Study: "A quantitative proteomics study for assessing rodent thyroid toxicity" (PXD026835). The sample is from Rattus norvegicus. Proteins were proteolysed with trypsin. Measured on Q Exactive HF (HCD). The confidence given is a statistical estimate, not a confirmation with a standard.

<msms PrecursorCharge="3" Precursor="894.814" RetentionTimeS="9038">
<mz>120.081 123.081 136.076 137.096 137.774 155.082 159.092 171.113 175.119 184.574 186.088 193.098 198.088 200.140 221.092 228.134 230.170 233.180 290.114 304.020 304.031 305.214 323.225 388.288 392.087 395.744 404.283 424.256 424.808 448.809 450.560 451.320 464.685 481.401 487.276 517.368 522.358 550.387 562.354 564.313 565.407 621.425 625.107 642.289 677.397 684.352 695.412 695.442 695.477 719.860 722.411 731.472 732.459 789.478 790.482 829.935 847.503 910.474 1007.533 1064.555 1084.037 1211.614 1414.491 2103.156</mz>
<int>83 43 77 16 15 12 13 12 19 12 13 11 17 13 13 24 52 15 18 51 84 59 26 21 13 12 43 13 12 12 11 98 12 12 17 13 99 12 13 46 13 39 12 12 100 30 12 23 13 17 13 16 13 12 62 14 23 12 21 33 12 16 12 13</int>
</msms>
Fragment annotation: 677.397 b3 | 522.358 y2 | 451.320 y1 | 120.081 imm(F) | 136.076 imm(Y) | 790.482 b4 | 305.214 cleaved tag | 564.313 b2 | 404.283 b1 | 621.425 y3 | 1064.555 b7 | 228.134 int VQ | 847.503 b5 | 1007.533 b6 | 731.472 y4-H2O | 1211.614 b8 | 829.935 y14-NH3++ | 732.459 y4-NH3 | 221.092 int GY | 200.140 int VQ-CO | 171.113 int IG | 193.098 int GY-CO
Candidate: (tmtpro)-VC(cam)LIGC(cam)GFSTGYGSAVQVAK(tmtpro)
Confidence in the match: confident, 99%
Modifications: a TMTpro tag on the N-terminus, carbamidomethylation on C2, carbamidomethylation on C6 and a TMTpro tag on K20 | Molecular formula: C106[13C]14H194N26[15N]4O34S2 | Theoretical neutral mass: 2681.4166 Da | Share of listed intensity explained: 54% | Neutral mass: 2681.420 Da | Order taken from the database: S9-Q17